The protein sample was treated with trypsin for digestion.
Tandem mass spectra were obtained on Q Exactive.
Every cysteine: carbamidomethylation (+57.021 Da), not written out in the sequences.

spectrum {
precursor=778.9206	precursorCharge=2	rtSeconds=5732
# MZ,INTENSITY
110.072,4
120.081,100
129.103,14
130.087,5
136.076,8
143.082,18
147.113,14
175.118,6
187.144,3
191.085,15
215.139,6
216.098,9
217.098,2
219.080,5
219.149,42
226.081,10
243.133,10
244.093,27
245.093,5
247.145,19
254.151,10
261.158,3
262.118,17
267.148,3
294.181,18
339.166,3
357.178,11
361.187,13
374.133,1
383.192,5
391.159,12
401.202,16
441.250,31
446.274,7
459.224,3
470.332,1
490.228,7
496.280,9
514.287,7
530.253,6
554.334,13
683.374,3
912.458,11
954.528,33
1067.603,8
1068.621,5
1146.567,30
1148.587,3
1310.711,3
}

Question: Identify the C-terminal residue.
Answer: Lysine [K].

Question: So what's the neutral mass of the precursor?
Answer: 1555.827 Da, which is the difference m/z − 1.00728 multiplied by 2.

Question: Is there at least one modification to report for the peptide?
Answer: Modifications to report: none.

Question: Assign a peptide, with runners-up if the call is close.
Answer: VFNELGTLEIFFK (0.99)

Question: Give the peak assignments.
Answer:
mz,ion
120.081,immonium F
129.103,y1-H2O
130.087,y1-NH3
147.113,y1
187.144,int(TL-CO)
215.139,int(TL)
216.098,int(NE-CO)
219.149,a2
226.081,int(NE-H2O)
243.133,int(EL)
244.093,int(NE)
247.145,b2
261.158,int(IF)
262.118,int(FN)
294.181,y2
339.166,int(NEL-H2O)
357.178,int(NEL)
361.187,b3
391.159,int(FNE)
401.202,int(ELGT)
441.250,y3
490.228,b4
554.334,y4
683.374,y5
954.528,y8
1067.603,y9
1310.711,y11